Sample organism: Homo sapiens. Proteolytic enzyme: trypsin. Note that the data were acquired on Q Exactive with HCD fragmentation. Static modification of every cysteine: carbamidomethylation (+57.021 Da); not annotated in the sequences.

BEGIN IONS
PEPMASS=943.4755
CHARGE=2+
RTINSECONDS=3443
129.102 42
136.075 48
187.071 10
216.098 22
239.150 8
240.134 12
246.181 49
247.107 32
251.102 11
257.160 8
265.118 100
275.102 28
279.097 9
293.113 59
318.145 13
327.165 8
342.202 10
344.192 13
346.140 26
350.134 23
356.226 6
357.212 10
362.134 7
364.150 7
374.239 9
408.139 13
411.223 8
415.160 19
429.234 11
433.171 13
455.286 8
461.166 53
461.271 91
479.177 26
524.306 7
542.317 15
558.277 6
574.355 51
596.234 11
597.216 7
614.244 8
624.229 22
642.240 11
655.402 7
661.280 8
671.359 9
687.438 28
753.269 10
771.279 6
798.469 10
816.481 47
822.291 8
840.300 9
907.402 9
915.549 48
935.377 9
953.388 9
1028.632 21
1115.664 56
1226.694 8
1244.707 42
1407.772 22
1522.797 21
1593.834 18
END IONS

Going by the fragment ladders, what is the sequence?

The 2+ precursor ion, m/z 943.4755, has neutral mass 1884.936 Da.

The y-ion series, read from the C-terminus, with a start of 19.018 (water plus a proton):
y2 246.181: +227.163 = a gap consistent with K + V
y3 374.239: +128.058 = Q
y4 461.271: +87.032 = S
y5 574.355: +113.084 = L/I
y6 687.438: +113.083 = L/I
y7 816.481: +129.043 = E
y8 915.549: +99.068 = V
y9 1028.632: +113.083 = L/I
y10 1115.664: +87.032 = S
y11 1244.707: +129.043 = E
y12 1407.772: +163.065 = Y
y13 1522.797: +115.025 = D
y14 1593.834: +71.037 = A
Intact peptide (MH+) less the final y ion: 292.11 = a gap consistent with E + Y

From a start of one proton (1.007), the b ions read from the N-terminal end:
b2 293.113: +292.106 = a gap consistent with E + Y
b3 364.150: +71.037 = A
b4 479.177: +115.027 = D
b5 642.240: +163.063 = Y
b6 771.279: +129.039 = E

Result: [gap 292.106]ADYESLVELLSQ[gap 227.163], incomplete where a mass is shown. Any L could be I.

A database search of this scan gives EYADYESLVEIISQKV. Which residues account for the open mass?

EY accounts for the 292.106 gap (calc. 292.106).
KV accounts for the 227.163 gap (calc. 227.163).
Calculated mass 1884.936 Da; observed 1884.936 Da.

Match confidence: 99%
What each peak is: immonium Y at 136.075; internal-AD at 187.071; internal-SQ at 216.098; y2 at 246.181; internal-DY-CO at 251.102; internal-QK at 257.160; a2 at 265.118; b2-H2O at 275.102; internal-DY at 279.097; b2 at 293.113; internal-LVE at 342.202; internal-SQK at 344.192; b3-H2O at 346.140; internal-YAD at 350.134; y3-H2O at 356.226; y3-NH3 at 357.212; b3 at 364.150; y3 at 374.239; internal-DYE at 408.139; internal-ESLV at 429.234; internal-LVEI at 455.286; b4-H2O at 461.166; y4 at 461.271; b4 at 479.177; y5 at 574.355; a5 at 614.244; b5-H2O at 624.229; b5 at 642.240; y6 at 687.438; b6-H2O at 753.269; b6 at 771.279; y7-H2O at 798.469; y7 at 816.481; b7-H2O at 840.300; y8 at 915.549; b8-H2O at 953.388; y9 at 1028.632; y10 at 1115.664; y11-H2O at 1226.694; y11 at 1244.707; y12 at 1407.772; y13 at 1522.797; y14 at 1593.834